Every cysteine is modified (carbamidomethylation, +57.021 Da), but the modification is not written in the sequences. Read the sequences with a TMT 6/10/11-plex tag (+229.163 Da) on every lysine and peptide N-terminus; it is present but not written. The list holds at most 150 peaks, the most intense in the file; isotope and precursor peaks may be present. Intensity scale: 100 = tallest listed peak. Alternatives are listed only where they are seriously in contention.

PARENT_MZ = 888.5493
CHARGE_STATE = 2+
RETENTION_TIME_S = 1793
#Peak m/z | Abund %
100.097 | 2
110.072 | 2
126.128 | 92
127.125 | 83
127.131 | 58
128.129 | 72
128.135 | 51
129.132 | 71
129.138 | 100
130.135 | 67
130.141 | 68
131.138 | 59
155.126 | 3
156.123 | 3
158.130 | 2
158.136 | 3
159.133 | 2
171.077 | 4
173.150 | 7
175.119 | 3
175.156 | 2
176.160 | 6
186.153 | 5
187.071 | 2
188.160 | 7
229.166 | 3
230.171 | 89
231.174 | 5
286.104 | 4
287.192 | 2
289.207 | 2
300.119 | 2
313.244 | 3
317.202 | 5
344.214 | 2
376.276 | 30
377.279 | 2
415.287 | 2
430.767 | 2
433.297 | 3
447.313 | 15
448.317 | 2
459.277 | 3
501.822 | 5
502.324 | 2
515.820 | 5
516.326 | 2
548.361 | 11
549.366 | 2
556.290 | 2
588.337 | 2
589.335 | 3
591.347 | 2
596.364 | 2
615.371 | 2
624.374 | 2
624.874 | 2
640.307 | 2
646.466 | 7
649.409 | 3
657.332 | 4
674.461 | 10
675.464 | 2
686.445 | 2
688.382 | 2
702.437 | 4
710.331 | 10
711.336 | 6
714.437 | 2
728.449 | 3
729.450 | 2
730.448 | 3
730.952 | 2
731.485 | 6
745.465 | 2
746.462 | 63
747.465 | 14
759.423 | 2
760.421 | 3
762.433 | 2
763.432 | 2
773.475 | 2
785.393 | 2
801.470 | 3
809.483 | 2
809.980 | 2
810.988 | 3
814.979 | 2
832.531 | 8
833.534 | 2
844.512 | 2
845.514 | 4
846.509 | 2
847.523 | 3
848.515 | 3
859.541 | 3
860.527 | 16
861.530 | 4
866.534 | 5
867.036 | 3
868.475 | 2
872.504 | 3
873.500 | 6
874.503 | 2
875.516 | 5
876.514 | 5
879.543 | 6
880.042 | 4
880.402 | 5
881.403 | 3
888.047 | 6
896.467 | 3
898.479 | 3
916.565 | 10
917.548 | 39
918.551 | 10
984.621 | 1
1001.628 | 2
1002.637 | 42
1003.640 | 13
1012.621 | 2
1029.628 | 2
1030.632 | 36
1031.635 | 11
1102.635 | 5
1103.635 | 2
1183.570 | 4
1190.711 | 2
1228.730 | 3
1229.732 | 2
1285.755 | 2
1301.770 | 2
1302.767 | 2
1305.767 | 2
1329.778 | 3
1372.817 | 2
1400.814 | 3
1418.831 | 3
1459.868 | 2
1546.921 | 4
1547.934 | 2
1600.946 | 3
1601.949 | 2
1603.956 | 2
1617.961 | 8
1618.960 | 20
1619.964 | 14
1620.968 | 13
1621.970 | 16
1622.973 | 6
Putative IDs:
- SKGEGIPTTAK (99%)
Modified residues: only the fixed ones
Elemental formula: C70[13C]12H141N16[15N]3O23
Bond coverage: 10 of 10
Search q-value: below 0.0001
Source protein: Voltage-dependent L-type calcium channel subunit alpha-1S (Cacna1s, Q02789)
Protein positions: 709-719
Protein's organism: Mus musculus
Order taken from the database: none
Ion assignments:
376.276,y1+
447.313,y2+
548.361,y3+
649.409,y4+
746.462,y5+
859.541,y6+
916.565,y7+
1102.635,y9+
730.448,y10++
317.202,b1+
674.461,b2+
731.485,b3+
860.527,b4+
917.548,b5+
459.277,b5++
1030.632,b6+
515.820,b6++
1228.730,b8+
1329.778,b9+
1400.814,b10+
728.449,y5-H2O+
1012.621,b6-H2O+
289.207,a1+
646.466,a2+
832.531,a4+
1002.637,a6+
1372.817,a10+
879.543,p-H2O++
187.071,internal GE
415.287,internal KG
230.171,tag ion
126.128,reporter
127.125,reporter
127.131,reporter
128.129,reporter
128.135,reporter
129.132,reporter
129.138,reporter
130.135,reporter
130.141,reporter
131.138,reporter
231.174,tag ion isotope
377.279,y1+ isotope
448.317,y2+ isotope
516.326,b6++ isotope
549.366,y3+ isotope
675.464,b2+ isotope
729.450,y5-H2O+ isotope
730.952,y10++ isotope
747.465,y5+ isotope
833.534,a4+ isotope
861.530,b4+ isotope
880.042,p-H2O++ isotope
918.551,b5+ isotope
1003.640,a6+ isotope
1031.635,b6+ isotope
1103.635,y9+ isotope
1229.732,b8+ isotope

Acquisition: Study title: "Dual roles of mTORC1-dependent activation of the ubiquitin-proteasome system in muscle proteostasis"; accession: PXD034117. The sample was obtained from Mus musculus. Recorded for this sample: material: skeletal muscle. Proteolysis: trypsin. Instrument for these spectra: Q Exactive HF.